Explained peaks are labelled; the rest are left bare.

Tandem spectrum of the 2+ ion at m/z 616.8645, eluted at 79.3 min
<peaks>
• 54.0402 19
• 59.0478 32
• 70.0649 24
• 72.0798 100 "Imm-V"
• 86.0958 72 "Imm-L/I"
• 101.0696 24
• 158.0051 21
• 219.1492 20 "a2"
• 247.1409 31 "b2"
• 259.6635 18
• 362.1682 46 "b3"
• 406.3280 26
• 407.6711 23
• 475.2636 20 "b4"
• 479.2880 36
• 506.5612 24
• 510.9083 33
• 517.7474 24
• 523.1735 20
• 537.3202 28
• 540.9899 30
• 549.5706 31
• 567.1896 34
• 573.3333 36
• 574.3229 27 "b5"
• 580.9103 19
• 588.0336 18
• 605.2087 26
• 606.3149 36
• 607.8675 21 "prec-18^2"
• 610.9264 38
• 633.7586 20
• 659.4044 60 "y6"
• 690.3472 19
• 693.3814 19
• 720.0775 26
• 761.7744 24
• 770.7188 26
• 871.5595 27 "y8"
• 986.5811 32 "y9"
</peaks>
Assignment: VFDLVLTNLAK
P(correct): 0.90
Modified residues: none
Formula: C58H97N13O16
Error: -2.6 ppm
Matched intensity: 38%
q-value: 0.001
Order taken from the database: V1-F2, L6-K11

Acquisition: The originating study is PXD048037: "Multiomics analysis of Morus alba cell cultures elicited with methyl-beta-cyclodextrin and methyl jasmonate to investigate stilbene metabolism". This one is from Morus alba. Sample conditions: material: suspension culture cells; extract: total protein, phenol extraction, tryptic digest. The proteins were cleaved with trypsin. MS/MS on 6550 iFunnel Q-TOF LC/MS, fragmentation by CID.